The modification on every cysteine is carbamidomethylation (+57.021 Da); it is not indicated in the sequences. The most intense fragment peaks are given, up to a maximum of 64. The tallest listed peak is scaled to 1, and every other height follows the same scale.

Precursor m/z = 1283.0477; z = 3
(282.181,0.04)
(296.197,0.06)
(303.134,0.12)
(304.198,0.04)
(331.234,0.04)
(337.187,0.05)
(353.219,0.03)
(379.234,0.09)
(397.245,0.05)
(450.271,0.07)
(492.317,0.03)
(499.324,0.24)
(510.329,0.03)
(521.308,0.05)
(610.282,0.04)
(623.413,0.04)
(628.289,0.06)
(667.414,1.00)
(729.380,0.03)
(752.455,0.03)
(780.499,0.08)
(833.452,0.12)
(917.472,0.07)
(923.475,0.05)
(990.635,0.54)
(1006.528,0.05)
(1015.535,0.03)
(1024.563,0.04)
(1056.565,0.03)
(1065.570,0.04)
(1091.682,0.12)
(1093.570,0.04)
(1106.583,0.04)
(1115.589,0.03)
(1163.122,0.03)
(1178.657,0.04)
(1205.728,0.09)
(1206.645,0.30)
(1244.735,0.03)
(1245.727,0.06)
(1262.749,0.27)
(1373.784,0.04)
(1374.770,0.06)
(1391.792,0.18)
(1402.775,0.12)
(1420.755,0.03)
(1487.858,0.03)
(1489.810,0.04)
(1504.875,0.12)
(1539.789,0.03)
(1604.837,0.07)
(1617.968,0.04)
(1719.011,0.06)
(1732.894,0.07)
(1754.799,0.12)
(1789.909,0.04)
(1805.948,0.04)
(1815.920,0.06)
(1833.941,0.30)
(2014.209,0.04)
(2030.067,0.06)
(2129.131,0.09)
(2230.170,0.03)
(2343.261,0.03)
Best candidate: GLIETYRPYLPVSDQTPVVTLLEGNTPLIPAPAIAK (high, 99%)
PTMs: none | Chemical formula: C178H288N42O52 | Calculated mass: 3846.1183 Da | Explained intensity: 89% | Cleavages seen: 21 of 35 | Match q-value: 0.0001 | Protein's organism: Synechocystis sp. | Precursor neutral mass: 3846.121 Da | Order not fixed by the main ion series: G1-R7, P8-Y9, P11-V12, P17-V18, P27-L28, P30-A31, P32-A33, I34-K36
Fragment annotation:
  331.23 y3
  499.32 y5
  667.41 y7
  780.50 y8
  990.64 y10
  1091.68 y11
  1205.73 y12
  1262.75 y13
  1391.79 y14
  1504.88 y15
  1617.97 y16
  1719.01 y17
  2014.21 y20
  833.45 b7
  1093.57 b9
  1206.65 b10
  1402.78 b12
  1489.81 b13
  1604.84 b14
  1732.89 b15
  1833.94 b16
  917.47 b16^2
  2030.07 b18
  1015.54 b18^2
  2129.13 b19
  2230.17 b20
  1115.59 b20^2
  2343.26 b21
  1244.74 y13-18
  1245.73 y13-17
  1373.78 y14-18
  1374.77 y14-17
  1487.86 y15-17
  1815.92 b16-18
  1006.53 b18-18^2
  1056.57 b19-17^2
  1106.58 b20-18^2
  1163.12 b21-18^2
  1065.57 a9
  1178.66 a10
  1805.95 a16
  282.18 IPA internal
  296.20 PVV internal
  337.19 PAPA internal
  353.22 APAI internal
  379.23 IPAP internal
  397.25 LPVS internal
  450.27 PAPAI internal
  492.32 PLIPA internal
  510.33 PVVTL internal
  521.31 PAPAIA internal
  623.41 PVVTLL internal

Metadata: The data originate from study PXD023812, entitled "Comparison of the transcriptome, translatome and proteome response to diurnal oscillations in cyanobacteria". The specimen is from Synechocystis sp. PCC 6803 substr. GT-I. Recorded for this sample: strain: PCC 6803 substrain GT-I; material: cells; medium: BG-11; setting: turbidostat photobioreactor, artificial day-night light regime, 7% CO2. Proteins were proteolysed with trypsin. Data were collected with HCD fragmentation on Q Exactive HF.